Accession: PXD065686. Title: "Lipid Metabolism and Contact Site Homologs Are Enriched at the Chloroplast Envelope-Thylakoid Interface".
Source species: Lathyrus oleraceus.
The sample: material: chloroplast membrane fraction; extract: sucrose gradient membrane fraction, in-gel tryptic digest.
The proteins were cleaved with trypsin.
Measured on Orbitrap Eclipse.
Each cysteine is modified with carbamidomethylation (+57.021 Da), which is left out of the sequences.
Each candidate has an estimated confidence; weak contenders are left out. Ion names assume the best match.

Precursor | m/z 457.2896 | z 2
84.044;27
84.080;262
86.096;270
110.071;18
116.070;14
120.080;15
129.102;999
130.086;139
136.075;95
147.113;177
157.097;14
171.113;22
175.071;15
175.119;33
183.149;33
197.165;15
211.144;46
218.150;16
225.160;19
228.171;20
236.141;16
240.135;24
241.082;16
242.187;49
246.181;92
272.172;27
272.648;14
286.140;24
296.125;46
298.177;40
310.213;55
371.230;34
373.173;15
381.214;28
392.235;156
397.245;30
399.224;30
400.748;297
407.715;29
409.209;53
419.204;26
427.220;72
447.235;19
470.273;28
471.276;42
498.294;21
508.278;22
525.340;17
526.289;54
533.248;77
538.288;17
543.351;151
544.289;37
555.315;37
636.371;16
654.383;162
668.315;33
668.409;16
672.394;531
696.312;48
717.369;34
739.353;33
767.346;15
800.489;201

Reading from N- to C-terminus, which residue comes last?
Lysine (K)

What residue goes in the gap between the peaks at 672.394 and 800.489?
Observed 128.095, residue mass 128.095, matched to lysine (K).

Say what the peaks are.
129.102	y1-H2O+
672.394	y6+
400.748	y7++
86.096	L/I immonium
84.080	K-NH3 immonium
800.489	y7+
147.113	y1+
654.383	y6-H2O+
392.235	y7-NH3++
543.351	y5+
130.086	y1-NH3+
246.181	y2+
427.220	int ESPL
310.213	int PLV
242.187	b2+
211.144	int PL
298.177	int SPL
555.315	b5+
371.230	b3+
183.149	int PL-CO
397.245	int SPLV
84.044	E-H2O immonium
228.171	y2-H2O+
225.160	b2-NH3+
538.288	b5-NH3+
525.340	y5-H2O+

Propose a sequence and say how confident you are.
#1 IKESPLVK | 0.99

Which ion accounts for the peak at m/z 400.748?
The identity of the m/z 400.748 peak is y7++: the last 7 residues (KESPLVK), charge 2+.

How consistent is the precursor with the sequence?
+0.3 ppm, based on a calculated m/z of 457.2895.

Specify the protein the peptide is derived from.
Uncharacterized protein (KIW84_023750, A0A9D5B6W1, Pisum sativum), residues 112 to 119.

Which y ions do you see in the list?
y1, y2, y5, y6 and y7.